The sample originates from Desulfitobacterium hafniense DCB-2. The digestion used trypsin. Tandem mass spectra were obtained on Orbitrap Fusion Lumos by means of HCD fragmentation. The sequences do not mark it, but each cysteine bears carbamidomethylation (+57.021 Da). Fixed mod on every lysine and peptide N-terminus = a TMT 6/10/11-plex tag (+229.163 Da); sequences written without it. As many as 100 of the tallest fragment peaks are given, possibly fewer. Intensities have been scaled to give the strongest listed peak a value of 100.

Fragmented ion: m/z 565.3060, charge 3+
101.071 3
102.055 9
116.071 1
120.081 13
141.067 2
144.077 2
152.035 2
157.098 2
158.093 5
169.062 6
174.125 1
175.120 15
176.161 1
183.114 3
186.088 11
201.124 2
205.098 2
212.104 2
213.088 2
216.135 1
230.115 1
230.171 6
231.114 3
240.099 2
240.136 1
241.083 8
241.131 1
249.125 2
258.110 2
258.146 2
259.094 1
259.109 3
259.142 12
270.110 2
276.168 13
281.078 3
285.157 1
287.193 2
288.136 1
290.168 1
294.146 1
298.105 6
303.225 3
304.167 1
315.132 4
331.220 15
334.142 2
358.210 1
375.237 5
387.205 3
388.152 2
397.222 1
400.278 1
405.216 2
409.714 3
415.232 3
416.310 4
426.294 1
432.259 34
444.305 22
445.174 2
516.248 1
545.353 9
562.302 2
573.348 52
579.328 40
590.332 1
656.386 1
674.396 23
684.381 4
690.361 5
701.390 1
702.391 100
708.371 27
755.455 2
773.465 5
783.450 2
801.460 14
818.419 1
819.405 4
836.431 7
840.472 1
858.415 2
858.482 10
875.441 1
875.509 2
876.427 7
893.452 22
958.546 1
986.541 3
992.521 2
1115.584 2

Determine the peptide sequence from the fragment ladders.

The uncharged mass of the precursor at m/z 565.3060 (3+) is 1692.896 Da.

The y series is read from the C-terminus and starts from water plus a proton (19.018):
y1 175.120: +156.102 = R
y2 276.168: +101.048 = T
y3 375.237: +99.069 = V
y4 432.259: +57.022 = G
y5 579.328: +147.069 = F
y6 708.371: +129.043 = E
y7 836.431: +128.060 = Q
y8 893.452: +57.021 = G
y9 992.521: +99.069 = V
From the end of the y ladder to the whole peptide (MH+): 701.38 = an unresolved gap

The b ions, taken from the N-terminus, build up from a proton (1.007):
b1 331.220: +330.213 = T with the terminal +229.16
b2 444.305: +113.085 = L/I
b3 573.348: +129.043 = E
b4 702.391: +129.043 = E
b5 801.460: +99.069 = V
b6 858.482: +57.022 = G
b7 986.541: +128.059 = Q
b8 1115.584: +129.043 = E

TLEEVGQEFGVTR is the matched peptide, and its calculated mass is 1692.889 Da. The masses do not tell L from I, so that choice is not read from the ladders.

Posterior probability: 0.99
Fragment ions:
immonium Q: 101.071
immonium E: 102.055
immonium F: 120.081
int. VG: 157.098
y1-NH3: 158.093
y1: 175.120
int. VT-H2O: 183.114
int. GQ: 186.088
int. VT: 201.124
int. FG: 205.098
int. QE-CO: 230.115
whole tag: 230.171
int. QE-H2O: 240.099
int. GVT-H2O: 240.136
int. EE-H2O: 241.083
int. QE: 258.110
int. GVT: 258.146
int. EE: 259.094
y2-NH3: 259.142
y2: 276.168
int. VGQ: 285.157
y5 2+: 290.168
a1: 303.225
int. FGV: 304.167
int. GQE: 315.132
b1: 331.220
int. EFG: 334.142
y3-NH3: 358.210
y3: 375.237
int. FGVT: 405.216
y7-H2O 2+: 409.714
y4-NH3: 415.232
a2: 416.310
b2-H2O: 426.294
y4: 432.259
b2: 444.305
a3: 545.353
y5-NH3: 562.302
b3: 573.348
y5: 579.328
a4: 674.396
b4-H2O: 684.381
y6-H2O: 690.361
b4: 702.391
y6: 708.371
a5: 773.465
b5-H2O: 783.450
b5: 801.460
y7-H2O: 818.419
y7-NH3: 819.405
y7: 836.431
b6-H2O: 840.472
b6: 858.482
y8-H2O: 875.441
y8-NH3: 876.427
y8: 893.452
a7: 958.546
b7: 986.541
y9: 992.521
b8: 1115.584